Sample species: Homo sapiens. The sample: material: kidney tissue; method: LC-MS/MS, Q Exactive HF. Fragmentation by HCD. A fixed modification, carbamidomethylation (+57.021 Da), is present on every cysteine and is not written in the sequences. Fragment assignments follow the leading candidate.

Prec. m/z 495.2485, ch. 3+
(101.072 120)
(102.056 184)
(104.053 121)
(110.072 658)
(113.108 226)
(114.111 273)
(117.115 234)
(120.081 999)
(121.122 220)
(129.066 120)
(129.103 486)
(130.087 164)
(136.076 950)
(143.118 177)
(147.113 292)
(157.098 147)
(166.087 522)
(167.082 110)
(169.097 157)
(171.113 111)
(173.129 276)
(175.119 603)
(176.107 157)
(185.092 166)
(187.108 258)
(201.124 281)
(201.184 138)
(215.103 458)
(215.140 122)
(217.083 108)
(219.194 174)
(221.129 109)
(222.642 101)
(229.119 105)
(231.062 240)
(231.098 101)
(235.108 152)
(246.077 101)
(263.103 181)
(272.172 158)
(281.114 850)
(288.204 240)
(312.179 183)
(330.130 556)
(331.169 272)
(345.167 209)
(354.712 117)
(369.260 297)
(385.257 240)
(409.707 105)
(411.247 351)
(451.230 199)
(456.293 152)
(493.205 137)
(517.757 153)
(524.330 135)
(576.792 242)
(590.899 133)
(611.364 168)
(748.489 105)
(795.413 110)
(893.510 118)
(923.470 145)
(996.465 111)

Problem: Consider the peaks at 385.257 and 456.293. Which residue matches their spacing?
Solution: The peaks are 71.036 apart, matching alanine (A) with residue mass 71.037.

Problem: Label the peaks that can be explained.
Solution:
101.072 → imm(Q)
104.053 → imm(M)
110.072 → imm(H)
173.129 → a2
175.119 → y1
201.124 → b2
288.204 → y2
385.257 → y3
456.293 → y4
517.757 → y9-17^2
576.792 → y10^2
795.413 → y7
923.470 → y8

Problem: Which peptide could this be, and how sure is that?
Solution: LSMTQQDSHAPLR, secure

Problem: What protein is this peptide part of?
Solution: ATP-dependent RNA helicase DHX30 (DHX30, Q7L2E3), residues 208 to 220.

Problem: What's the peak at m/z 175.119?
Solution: What appears at m/z 175.119 is y1, namely the last residue (R), charge 1+.

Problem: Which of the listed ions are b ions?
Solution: b2.

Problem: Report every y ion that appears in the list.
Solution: y1, y2, y3, y4, y7, y8 and y10.